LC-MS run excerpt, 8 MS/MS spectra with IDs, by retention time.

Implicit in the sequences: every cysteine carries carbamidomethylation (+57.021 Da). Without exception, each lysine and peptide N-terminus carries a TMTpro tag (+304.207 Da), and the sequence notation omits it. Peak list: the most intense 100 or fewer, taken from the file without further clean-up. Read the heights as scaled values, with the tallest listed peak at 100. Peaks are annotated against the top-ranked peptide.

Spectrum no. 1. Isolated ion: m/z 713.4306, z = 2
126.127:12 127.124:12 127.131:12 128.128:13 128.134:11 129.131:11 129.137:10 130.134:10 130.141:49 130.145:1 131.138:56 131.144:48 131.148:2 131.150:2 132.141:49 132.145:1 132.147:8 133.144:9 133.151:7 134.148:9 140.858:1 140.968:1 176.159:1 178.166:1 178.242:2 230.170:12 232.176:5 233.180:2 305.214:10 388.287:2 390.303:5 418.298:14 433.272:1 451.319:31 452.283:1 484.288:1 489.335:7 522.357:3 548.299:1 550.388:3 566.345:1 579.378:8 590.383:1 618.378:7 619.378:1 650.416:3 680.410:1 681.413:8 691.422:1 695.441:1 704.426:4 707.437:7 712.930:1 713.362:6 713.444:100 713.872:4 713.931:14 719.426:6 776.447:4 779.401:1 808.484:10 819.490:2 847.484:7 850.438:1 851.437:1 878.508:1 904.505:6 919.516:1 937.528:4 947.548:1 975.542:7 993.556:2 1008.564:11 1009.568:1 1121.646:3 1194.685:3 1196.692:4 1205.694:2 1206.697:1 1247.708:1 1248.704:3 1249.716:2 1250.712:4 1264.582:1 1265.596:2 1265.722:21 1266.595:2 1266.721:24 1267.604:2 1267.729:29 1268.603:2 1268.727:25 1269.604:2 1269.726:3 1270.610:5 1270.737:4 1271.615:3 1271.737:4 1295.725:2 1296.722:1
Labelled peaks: y1 +K at 451.319, y2 +A at 522.357, y3 +G at 579.378, y4 +A at 650.416, y5 +G at 707.437, y6 +T at 808.484, y7 +E at 937.528, y8 +A at 1008.564, b1 +L at 418.298, b2 +A at 489.335, b3 +E at 618.378, b4 +T at 719.426, b5 +G at 776.447, b6 +A at 847.484, b7 +G at 904.505, b8 +A at 975.542, y7-H2O at 919.516, a1 at 390.303, a3 at 590.383, a6 at 819.490, a8 at 947.548, p-H2O 2+ at 704.426, tag ion at 305.214, reporter at 126.127, reporter at 127.124, reporter at 127.131, reporter at 128.128, reporter at 128.134, reporter at 129.131, reporter at 129.137, reporter at 130.134, reporter at 130.141, reporter at 130.145, reporter at 131.138, reporter at 131.144, reporter at 131.148, reporter at 131.150, reporter at 132.141, reporter at 132.145, reporter at 132.147, reporter at 133.144, reporter at 133.151, reporter at 134.148, b3 13C at 619.378, y8 13C at 1009.568
Sequence: LAETGAGAK
Estimated probability: 0.99
Explained intensity: 60%; Cleavages seen: 8 of 8; Protein's organism: Homo sapiens; Specificity: one end was not made by the enzyme

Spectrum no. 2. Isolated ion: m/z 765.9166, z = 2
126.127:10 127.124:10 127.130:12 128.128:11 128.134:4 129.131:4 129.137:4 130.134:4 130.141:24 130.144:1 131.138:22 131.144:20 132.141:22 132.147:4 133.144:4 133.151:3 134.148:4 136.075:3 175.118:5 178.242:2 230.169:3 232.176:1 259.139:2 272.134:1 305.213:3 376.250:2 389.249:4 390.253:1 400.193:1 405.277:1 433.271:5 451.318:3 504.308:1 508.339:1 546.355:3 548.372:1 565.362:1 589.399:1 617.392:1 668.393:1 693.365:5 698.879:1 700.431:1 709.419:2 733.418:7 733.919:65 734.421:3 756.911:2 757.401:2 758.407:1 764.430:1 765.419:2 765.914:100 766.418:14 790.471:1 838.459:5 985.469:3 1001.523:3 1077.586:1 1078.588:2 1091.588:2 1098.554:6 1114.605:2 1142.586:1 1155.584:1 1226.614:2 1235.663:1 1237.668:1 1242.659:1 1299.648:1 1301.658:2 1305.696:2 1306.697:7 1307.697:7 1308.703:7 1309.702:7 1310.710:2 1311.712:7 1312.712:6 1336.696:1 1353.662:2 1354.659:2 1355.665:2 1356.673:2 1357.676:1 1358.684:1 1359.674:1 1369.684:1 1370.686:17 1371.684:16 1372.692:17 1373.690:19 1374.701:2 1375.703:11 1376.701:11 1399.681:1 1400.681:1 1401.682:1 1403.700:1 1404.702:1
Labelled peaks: y1 +R at 175.118, y5 at 693.365, y7 +YE at 985.469, y8 +L at 1098.554, b1 +Q at 433.271, b2 +L at 546.355, b3 +Y at 709.419, b4 +E at 838.459, b5 +Y at 1001.523, b6 +L at 1114.605, b7 +Q at 1242.659, y2-NH3 at 272.134, y3-NH3 at 400.193, a1 at 405.277, p-H2O 2+ at 756.911, p-NH3 2+ at 757.401, p 2+ at 765.914, Y immonium at 136.075, tag ion at 305.213, reporter at 126.127, reporter at 127.124, reporter at 127.130, reporter at 128.128, reporter at 128.134, reporter at 129.131, reporter at 129.137, reporter at 130.134, reporter at 130.141, reporter at 130.144, reporter at 131.138, reporter at 131.144, reporter at 132.141, reporter at 132.147, reporter at 133.144, reporter at 133.151, reporter at 134.148, p 2+ 13C at 766.418
Sequence: QLYEYLQNR
Estimated probability: 0.99
Explained intensity: 54%; Cleavages seen: 8 of 8; Protein's organism: Homo sapiens; Specificity: one end was not made by the enzyme

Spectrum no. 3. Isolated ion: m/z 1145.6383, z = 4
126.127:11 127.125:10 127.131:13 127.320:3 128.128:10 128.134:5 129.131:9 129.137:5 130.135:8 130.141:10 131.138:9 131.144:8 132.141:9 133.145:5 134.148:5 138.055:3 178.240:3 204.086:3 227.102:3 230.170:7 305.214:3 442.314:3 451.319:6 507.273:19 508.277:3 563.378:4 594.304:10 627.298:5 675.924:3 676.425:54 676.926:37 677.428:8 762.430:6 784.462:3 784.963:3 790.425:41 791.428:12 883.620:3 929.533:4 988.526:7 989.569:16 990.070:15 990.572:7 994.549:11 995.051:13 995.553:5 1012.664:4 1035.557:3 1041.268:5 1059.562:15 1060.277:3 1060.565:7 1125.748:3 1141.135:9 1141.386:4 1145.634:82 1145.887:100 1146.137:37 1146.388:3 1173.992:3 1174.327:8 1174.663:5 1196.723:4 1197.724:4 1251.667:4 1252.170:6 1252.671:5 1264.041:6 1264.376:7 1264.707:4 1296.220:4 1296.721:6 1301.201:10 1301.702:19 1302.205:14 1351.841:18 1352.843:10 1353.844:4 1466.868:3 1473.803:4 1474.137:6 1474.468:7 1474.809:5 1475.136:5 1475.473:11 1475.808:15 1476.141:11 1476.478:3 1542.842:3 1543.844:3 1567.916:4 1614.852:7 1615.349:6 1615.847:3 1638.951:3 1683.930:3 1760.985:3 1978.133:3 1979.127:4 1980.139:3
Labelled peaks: y1 +K at 451.319, y2 +K at 883.620, y2 2+ at 442.314, y3 +E at 1012.664, y4 +L at 1125.748, y4 2+ at 563.378, y6 +PE at 1351.841, y6 2+ at 676.425, y7 +D at 1466.868, y8 +T at 1567.916, y8 2+ at 784.462, y9 +A at 1638.951, y12 +PEL at 1978.133, y12 2+ at 989.569, y19 2+ at 1296.220, y26 3+ at 1173.992, b2 +SD at 507.273, b3 +S at 594.304, b5 +PV at 790.425, b7 +PT at 988.526, b8 +A at 1059.562, b15 2+ at 994.549, b21 2+ at 1251.667, b22 2+ +V at 1301.201, a5 at 762.430, p-NH3 4+ at 1141.135, internal PE at 227.102, internal PELATD at 627.298, tag ion at 305.214, reporter at 126.127, reporter at 127.125, reporter at 127.131, reporter at 128.128, reporter at 128.134, reporter at 129.131, reporter at 129.137, reporter at 130.135, reporter at 130.141, reporter at 131.138, reporter at 131.144, reporter at 132.141, reporter at 133.145, reporter at 134.148, b2 13C at 508.277, y6 2+ 13C at 676.926, y6 2+ 13C2 at 677.428, y8 2+ 13C at 784.963, b5 13C at 791.428, y12 2+ 13C at 990.070, y12 2+ 13C2 at 990.572, b15 2+ 13C at 995.051, b15 2+ 13C2 at 995.553, b8 13C at 1060.565, p-NH3 4+ 13C at 1141.386, y26 3+ 13C at 1174.327, y26 3+ 13C2 at 1174.663, b21 2+ 13C at 1252.170, b21 2+ 13C2 at 1252.671, y19 2+ 13C at 1296.721, b22 2+ 13C at 1301.702, b22 2+ 13C2 at 1302.205, y6 13C at 1352.843, y6 13C2 at 1353.844, y12 13C at 1979.127, y12 13C2 at 1980.139
Sequence: SDSPVPTAPTSGGPKPSTASAVPELATDPELEKK with an M+1 precursor
Estimated probability: 0.99
Explained intensity: 61%; Cleavages seen: 16 of 33; Protein's organism: Homo sapiens

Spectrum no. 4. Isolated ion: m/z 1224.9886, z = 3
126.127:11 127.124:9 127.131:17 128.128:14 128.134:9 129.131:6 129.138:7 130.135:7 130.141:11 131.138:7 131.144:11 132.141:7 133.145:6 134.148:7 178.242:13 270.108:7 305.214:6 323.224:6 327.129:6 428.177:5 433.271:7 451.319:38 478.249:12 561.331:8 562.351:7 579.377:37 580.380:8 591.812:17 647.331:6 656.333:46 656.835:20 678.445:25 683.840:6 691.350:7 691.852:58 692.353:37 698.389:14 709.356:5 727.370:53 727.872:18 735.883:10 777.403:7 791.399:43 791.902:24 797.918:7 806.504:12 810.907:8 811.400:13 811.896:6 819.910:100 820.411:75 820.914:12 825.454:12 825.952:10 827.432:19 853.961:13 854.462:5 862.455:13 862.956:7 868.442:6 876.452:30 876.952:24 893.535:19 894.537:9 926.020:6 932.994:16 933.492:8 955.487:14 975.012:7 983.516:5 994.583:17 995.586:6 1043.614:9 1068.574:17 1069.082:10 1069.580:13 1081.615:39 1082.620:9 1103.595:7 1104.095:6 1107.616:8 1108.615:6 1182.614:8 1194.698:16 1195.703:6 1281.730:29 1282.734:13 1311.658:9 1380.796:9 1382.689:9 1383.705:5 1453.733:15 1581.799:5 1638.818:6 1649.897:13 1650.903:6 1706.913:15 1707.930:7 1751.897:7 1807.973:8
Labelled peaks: y1 +K at 451.319, y2 +Q at 579.377, y3 +V at 678.445, y4 +Q at 806.504, y5 +S at 893.535, y6 +T at 994.583, y7 +S at 1081.615, y8 +L at 1194.698, y9 +S at 1281.730, y10 +V at 1380.796, y13 +PGD at 1649.897, y13 2+ at 825.454, y14 +G at 1706.913, y14 2+ at 853.961, y15 +T at 1807.973, b1 +Q at 433.271, b2 +Q at 561.331, b3 +H at 698.389, b4 +E at 827.432, b5 +Q at 955.487, b5 2+ at 478.249, b6 +L at 1068.574, b7 +N at 1182.614, b7 2+ at 591.812, b8 +E at 1311.658, b8 2+ at 656.333, b9 +A at 1382.689, b9 2+ at 691.852, b10 +A at 1453.733, b10 2+ at 727.370, b11 +Q at 1581.799, b11 2+ at 791.399, b12 +G at 1638.818, b12 2+ at 819.910, b13 +I at 1751.897, b13 2+ at 876.452, b14 2+ +L at 932.994, b15 2+ +T at 983.516, y2-NH3 at 562.351, b8-H2O 2+ at 647.331, b12-H2O 2+ at 810.907, b12-NH3 2+ at 811.400, b15-NH3 2+ at 975.012, internal PGD at 270.108, internal GPGD at 327.129, tag ion at 305.214, reporter at 126.127, reporter at 127.124, reporter at 127.131, reporter at 128.128, reporter at 128.134, reporter at 129.131, reporter at 129.138, reporter at 130.135, reporter at 130.141, reporter at 131.138, reporter at 131.144, reporter at 132.141, reporter at 133.145, reporter at 134.148, y2 13C at 580.380, b8 2+ 13C at 656.835, b9 2+ 13C at 692.353, b10 2+ 13C at 727.872, b11 2+ 13C at 791.902, b12-NH3 2+ 13C at 811.896, b12 2+ 13C at 820.411, b12 2+ 13C2 at 820.914, y13 2+ 13C at 825.952, y14 2+ 13C at 854.462, b13 2+ 13C at 876.952, y5 13C at 894.537, b14 2+ 13C at 933.492, y6 13C at 995.586, b6 13C at 1069.580, y7 13C at 1082.620, y8 13C at 1195.703, y9 13C at 1282.734, y13 13C at 1650.903, y14 13C at 1707.930
Sequence: QQHEQLNEAAQGILTGPGDVSLSTSQVQK with an M+1 precursor
Estimated probability: 0.99
Explained intensity: 90%; Cleavages seen: 26 of 28; Protein's organism: Homo sapiens

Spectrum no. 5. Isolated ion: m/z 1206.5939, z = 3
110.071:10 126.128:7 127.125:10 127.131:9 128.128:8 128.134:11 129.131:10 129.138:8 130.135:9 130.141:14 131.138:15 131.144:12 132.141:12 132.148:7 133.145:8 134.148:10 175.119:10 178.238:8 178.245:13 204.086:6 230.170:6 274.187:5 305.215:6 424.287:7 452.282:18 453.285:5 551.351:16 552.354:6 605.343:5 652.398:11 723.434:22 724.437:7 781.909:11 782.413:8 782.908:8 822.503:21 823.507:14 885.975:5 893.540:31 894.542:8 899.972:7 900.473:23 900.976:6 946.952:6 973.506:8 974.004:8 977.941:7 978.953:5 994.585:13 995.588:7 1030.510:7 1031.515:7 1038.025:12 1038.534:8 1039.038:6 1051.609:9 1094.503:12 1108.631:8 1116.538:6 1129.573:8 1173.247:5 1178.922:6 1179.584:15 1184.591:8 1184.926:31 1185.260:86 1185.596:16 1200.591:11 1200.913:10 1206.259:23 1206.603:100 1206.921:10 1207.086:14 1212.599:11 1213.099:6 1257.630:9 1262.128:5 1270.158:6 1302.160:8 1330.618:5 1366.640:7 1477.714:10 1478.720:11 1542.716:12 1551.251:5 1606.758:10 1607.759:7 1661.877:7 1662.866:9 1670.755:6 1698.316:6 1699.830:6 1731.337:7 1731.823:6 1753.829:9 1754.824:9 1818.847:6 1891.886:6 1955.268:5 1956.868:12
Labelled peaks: y1 +R at 175.119, y2 +V at 274.187, y5 +M[Oxidation]AL at 605.343, y9 at 1094.503, y14 at 1670.755, y16 2+ +HF at 977.941, b1 +F at 452.282, b2 +V at 551.351, b3 +T at 652.398, b4 +A at 723.434, b5 +V at 822.503, b6 +A at 893.540, b7 +T at 994.585, b8 +G at 1051.609, b9 +G at 1108.631, b14 at 1661.877, b15 2+ +H at 899.972, b16 2+ +F at 973.506, b17 2+ +E at 1038.025, y9-CH4SO at 1030.510, y10-CH4SO at 1129.573, y11-CH4SO at 1257.630, y13-CH4SO at 1477.714, y14-CH4SO at 1606.758, y15-CH4SO at 1753.829, a1 at 424.287, p-CH4SO 3+ at 1184.591, H immonium at 110.071, tag ion at 305.215, reporter at 126.128, reporter at 127.125, reporter at 127.131, reporter at 128.128, reporter at 128.134, reporter at 129.131, reporter at 129.138, reporter at 130.135, reporter at 130.141, reporter at 131.138, reporter at 131.144, reporter at 132.141, reporter at 132.148, reporter at 133.145, reporter at 134.148, b1 13C at 453.285, b2 13C at 552.354, b4 13C at 724.437, b5 13C at 823.507, b6 13C at 894.542, b15 2+ 13C at 900.473, b15 2+ 13C2 at 900.976, b16 2+ 13C at 974.004, b7 13C at 995.588, y9-CH4SO 13C at 1031.515, b17 2+ 13C at 1038.534, b17 2+ 13C2 at 1039.038, p-CH4SO 3+ 13C at 1184.926, p-CH4SO 3+ 13C2 at 1185.260, p-CH4SO 3+ 13C3 at 1185.596, y13-CH4SO 13C at 1478.720, y14-CH4SO 13C at 1607.759, b14 13C at 1662.866, y15-CH4SO 13C at 1754.824
Sequence: FVTAVATGGPDNQVHFEGYQVSNQCM[Oxidation]ALVR with an M+2 precursor
Estimated probability: 0.98
Explained intensity: 65%; Cleavages seen: 17 of 29; Protein's organism: Homo sapiens

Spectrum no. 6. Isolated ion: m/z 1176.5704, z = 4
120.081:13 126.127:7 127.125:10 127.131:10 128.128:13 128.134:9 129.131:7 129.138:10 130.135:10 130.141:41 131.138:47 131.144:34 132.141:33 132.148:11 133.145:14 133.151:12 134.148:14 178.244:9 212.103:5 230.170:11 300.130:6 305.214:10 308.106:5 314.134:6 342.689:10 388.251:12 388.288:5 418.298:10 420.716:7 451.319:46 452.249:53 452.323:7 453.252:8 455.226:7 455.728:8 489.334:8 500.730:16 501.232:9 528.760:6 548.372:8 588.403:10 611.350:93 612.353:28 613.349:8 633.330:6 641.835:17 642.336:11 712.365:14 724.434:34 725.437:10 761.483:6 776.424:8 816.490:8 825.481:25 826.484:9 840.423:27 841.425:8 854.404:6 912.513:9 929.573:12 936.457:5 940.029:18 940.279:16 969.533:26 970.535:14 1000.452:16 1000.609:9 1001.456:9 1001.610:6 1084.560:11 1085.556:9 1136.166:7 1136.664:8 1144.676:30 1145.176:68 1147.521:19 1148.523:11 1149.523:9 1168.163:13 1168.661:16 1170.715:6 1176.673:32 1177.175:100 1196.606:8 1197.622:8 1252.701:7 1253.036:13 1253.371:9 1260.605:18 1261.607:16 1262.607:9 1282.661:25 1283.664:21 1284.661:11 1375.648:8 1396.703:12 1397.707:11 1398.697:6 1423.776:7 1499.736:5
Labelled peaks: y1 +K at 451.319, y2 +C at 611.350, y3 +I at 724.434, y4 +T at 825.481, y5 +S at 912.513, y6 +G at 969.533, y7 +D at 1084.560, y9 +PT at 1282.661, y9 2+ at 641.835, y10 +N at 1396.703, b1 +M[Oxidation] at 452.249, b3 +PY at 712.365, b4 +Q at 840.423, b5 +C at 1000.452, b6 +F at 1147.521, b7 +I at 1260.605, y14-NH3 2+ at 936.457, b4-CH4SO at 776.424, b7-CH4SO at 1196.606, internal NP at 212.103, internal NGQ at 300.130, internal CF at 308.106, internal PTD at 314.134, F immonium at 120.081, tag ion at 305.214, reporter at 126.127, reporter at 127.125, reporter at 127.131, reporter at 128.128, reporter at 128.134, reporter at 129.131, reporter at 129.138, reporter at 130.135, reporter at 130.141, reporter at 131.138, reporter at 131.144, reporter at 132.141, reporter at 132.148, reporter at 133.145, reporter at 133.151, reporter at 134.148, y1 13C at 452.323, b1 13C at 453.252, y2 13C at 612.353, y9 2+ 13C at 642.336, y3 13C at 725.437, y4 13C at 826.484, b4 13C at 841.425, y6 13C at 970.535, b5 13C at 1001.456, y7 13C at 1085.556, b6 13C at 1148.523, b6 13C2 at 1149.523, b7 13C at 1261.607, b7 13C2 at 1262.607, y9 13C at 1283.664, y9 13C2 at 1284.661, y10 13C at 1397.707
Sequence: M[Oxidation]PYQCFINGQFTDADDGKTYDTINPTDGSTICK with an M+1 precursor
Estimated probability: 0.99
Explained intensity: 63%; Cleavages seen: 15 of 32; Protein's organism: Homo sapiens

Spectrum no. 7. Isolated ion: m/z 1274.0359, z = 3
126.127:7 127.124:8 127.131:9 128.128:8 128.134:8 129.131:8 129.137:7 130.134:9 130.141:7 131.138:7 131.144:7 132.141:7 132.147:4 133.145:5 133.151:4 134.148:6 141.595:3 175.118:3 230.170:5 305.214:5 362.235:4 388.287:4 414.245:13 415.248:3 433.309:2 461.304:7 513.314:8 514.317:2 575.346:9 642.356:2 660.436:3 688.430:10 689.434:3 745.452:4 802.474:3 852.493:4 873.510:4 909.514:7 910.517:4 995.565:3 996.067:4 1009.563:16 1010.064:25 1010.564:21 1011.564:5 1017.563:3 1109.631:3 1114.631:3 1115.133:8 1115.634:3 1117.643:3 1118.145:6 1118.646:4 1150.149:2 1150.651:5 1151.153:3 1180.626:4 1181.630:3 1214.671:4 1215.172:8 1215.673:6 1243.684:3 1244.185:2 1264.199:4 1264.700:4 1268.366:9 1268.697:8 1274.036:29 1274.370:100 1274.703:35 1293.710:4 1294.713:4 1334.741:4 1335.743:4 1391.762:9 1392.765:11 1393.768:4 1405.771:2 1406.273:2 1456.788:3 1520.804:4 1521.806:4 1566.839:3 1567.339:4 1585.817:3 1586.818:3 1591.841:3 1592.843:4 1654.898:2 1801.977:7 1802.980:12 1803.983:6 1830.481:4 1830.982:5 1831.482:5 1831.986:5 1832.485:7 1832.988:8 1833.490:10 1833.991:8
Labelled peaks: y1 +R at 175.118, y4 +PAA at 414.245, y5 +V at 513.314, y6 +E at 642.356, y8 +PI at 852.493, y9 +G at 909.514, y11 +VT at 1109.631, y13 +PQ at 1334.741, y14 +G at 1391.762, y15 +E at 1520.804, y16 +A at 1591.841, y18 +PL at 1801.977, y19 2+ +K at 1117.643, b1 +G at 362.235, b2 +V at 461.304, b3 +N at 575.346, b4 +I at 688.430, b5 +G at 745.452, b6 +G at 802.474, b7 +A at 873.510, b9 +GS at 1017.563, b10 +Y at 1180.626, b11 +I at 1293.710, b13 +YE at 1585.817, b14 2+ +K at 1009.563, b16 2+ +PL at 1114.631, b17 2+ +A at 1150.149, b18 2+ +E at 1214.671, y23-H2O 2+ at 1392.765, a2 at 433.309, a4 at 660.436, tag ion at 305.214, reporter at 126.127, reporter at 127.124, reporter at 127.131, reporter at 128.128, reporter at 128.134, reporter at 129.131, reporter at 129.137, reporter at 130.134, reporter at 130.141, reporter at 131.138, reporter at 131.144, reporter at 132.141, reporter at 132.147, reporter at 133.145, reporter at 133.151, reporter at 134.148, y4 13C at 415.248, y5 13C at 514.317, b4 13C at 689.434, y9 13C at 910.517, b14 2+ 13C at 1010.064, b14 2+ 13C2 at 1010.564, b16 2+ 13C at 1115.133, b16 2+ 13C2 at 1115.634, y19 2+ 13C at 1118.145, y19 2+ 13C2 at 1118.646, b17 2+ 13C at 1150.651, b17 2+ 13C2 at 1151.153, b10 13C at 1181.630, b18 2+ 13C at 1215.172, b18 2+ 13C2 at 1215.673, b11 13C at 1294.713, y13 13C at 1335.743, y15 13C at 1521.806, b13 13C at 1586.818, y16 13C at 1592.843, y18 13C at 1802.980, y18 13C2 at 1803.983
Sequence: GVNIGGAGSYIYEKPLAEGPQVTGPIEVPAAR with an M+1 precursor
Estimated probability: 0.90
Explained intensity: 59%; Cleavages seen: 23 of 31; Protein's organism: Homo sapiens

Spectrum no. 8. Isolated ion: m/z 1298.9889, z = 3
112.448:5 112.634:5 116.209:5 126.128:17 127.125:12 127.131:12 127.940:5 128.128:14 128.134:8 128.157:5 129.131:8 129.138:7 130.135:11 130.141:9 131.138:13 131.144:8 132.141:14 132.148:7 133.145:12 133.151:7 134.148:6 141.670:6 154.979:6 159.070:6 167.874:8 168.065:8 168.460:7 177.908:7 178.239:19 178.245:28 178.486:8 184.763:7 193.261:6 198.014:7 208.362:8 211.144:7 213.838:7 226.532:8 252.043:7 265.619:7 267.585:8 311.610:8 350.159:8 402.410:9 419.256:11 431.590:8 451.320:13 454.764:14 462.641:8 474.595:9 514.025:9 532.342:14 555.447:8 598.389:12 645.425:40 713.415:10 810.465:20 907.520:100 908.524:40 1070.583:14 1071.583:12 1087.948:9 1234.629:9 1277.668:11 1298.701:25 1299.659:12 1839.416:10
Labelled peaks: y1 +K at 451.320, y2 +F at 598.389, y3 +D at 713.415, y4 +P at 810.465, y5 +P at 907.520, y6 +Y at 1070.583, b1 +N at 419.256, b2 +L at 532.342, b3 +L at 645.425, internal LP at 211.144, reporter at 126.128, reporter at 127.125, reporter at 127.131, reporter at 128.128, reporter at 128.134, reporter at 129.131, reporter at 129.138, reporter at 130.135, reporter at 130.141, reporter at 131.138, reporter at 131.144, reporter at 132.141, reporter at 132.148, reporter at 133.145, reporter at 133.151, reporter at 134.148, y5 13C at 908.524, y6 13C at 1071.583
Sequence: NLLPACYQHLM[Oxidation]TNEDSPIIEYYPPDFK with an M+2 precursor
Estimated probability: 0.85
Explained intensity: 57%; Cleavages seen: 9 of 26; Protein's organism: Homo sapiens

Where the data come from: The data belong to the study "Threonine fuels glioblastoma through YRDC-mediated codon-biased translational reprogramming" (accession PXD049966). The sample was sourced from Homo sapiens. Experimental condition: strain: GSC456; material: glioblastoma stem cells; health: glioblastoma; fraction: 04. For digestion, trypsin was used. MS2 spectra: HCD, acquired on Orbitrap Fusion Lumos.